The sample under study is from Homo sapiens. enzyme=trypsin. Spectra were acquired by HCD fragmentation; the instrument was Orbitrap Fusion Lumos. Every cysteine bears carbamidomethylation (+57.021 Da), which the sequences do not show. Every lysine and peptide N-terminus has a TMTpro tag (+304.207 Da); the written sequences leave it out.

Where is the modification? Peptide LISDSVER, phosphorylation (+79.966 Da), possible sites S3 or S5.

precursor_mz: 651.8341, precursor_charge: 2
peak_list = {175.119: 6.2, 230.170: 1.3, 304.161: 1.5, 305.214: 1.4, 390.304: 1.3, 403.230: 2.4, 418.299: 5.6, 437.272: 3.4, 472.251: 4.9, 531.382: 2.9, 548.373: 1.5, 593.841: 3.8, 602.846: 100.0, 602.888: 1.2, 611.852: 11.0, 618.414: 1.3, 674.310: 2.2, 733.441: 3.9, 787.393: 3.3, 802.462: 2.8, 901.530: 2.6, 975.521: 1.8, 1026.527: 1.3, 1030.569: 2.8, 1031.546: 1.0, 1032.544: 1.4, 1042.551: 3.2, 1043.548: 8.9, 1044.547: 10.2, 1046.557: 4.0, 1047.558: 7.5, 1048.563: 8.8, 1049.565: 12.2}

The modification is assigned to S5: LISDS(ph)VER. Modification at S5 explains b(3) at 618.414 and b(4) at 733.441; modification at S3 does not.

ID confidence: 99%
Assigned peaks:
- y(1), 175.119
- y(2), 304.161
- tag ion, 305.214
- a(1), 390.304
- y(3), 403.230
- b(1), 418.299
- y(4)-H3PO4, 472.251
- b(2), 531.382
- parent-H3PO4++, 602.846
- b(3), 618.414
- y(6)-H3PO4, 674.310
- b(4), 733.441
- y(7)-H3PO4, 787.393
- b(5)-H3PO4, 802.462
- b(6)-H3PO4, 901.530
- b(7)-H3PO4, 1030.569